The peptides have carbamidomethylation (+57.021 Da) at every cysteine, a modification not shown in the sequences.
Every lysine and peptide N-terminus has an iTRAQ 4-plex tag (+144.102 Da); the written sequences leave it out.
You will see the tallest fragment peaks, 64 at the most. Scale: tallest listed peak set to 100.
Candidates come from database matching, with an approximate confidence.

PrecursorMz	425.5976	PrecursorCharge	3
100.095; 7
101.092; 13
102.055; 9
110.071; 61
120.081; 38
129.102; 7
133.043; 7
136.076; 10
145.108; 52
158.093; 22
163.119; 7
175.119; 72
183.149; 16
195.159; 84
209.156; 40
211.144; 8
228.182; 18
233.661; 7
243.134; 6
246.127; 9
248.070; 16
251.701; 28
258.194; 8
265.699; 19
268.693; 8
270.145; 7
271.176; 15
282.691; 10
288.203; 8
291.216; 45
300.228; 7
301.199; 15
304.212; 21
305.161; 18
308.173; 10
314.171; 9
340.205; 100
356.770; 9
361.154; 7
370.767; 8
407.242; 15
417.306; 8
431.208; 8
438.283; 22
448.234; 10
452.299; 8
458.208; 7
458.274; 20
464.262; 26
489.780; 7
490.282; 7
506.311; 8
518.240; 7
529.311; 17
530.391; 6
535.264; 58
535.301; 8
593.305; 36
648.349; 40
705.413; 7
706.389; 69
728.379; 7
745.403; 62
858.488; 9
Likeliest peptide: KLPLSCIR [99%]
Mods: only the fixed ones
Chemical formula: C51[13C]6H103N15[15N]2O13S
Share of listed intensity explained: 35%
Cleavages seen: 7 of 7
Protein: Alpha-N-acetylgalactosaminide alpha-2,6-sialyltransferase 2 (St6galnac2, P70277)
Observed mass: 1273.771 Da
Ions assigned: [(133.043, "Imm-C(cam)"), (145.108, "intact tag"), (158.093, "y(1)-NH3+"), (175.119, "y(1)+"), (209.156, "b(1)++"), (265.699, "b(2)++"), (271.176, "y(2)-NH3+"), (288.203, "y(2)+"), (361.154, "internal-LSC"), (370.767, "b(4)++"), (417.306, "b(1)+"), (431.208, "y(3)-NH3+"), (448.234, "y(3)+"), (458.208, "internal-PLSC"), (518.240, "y(4)-NH3+"), (530.391, "b(2)+"), (535.264, "y(4)+"), (648.349, "y(5)+"), (728.379, "y(6)-NH3+"), (745.403, "y(6)+"), (858.488, "y(7)+")]

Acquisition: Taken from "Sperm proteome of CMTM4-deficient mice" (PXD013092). This one is from Mus musculus. Sample details: material: sperm; itraq mix: Cmtm4 knockout and wild type. The digest was prepared with trypsin. Acquisition instrument: Q Exactive.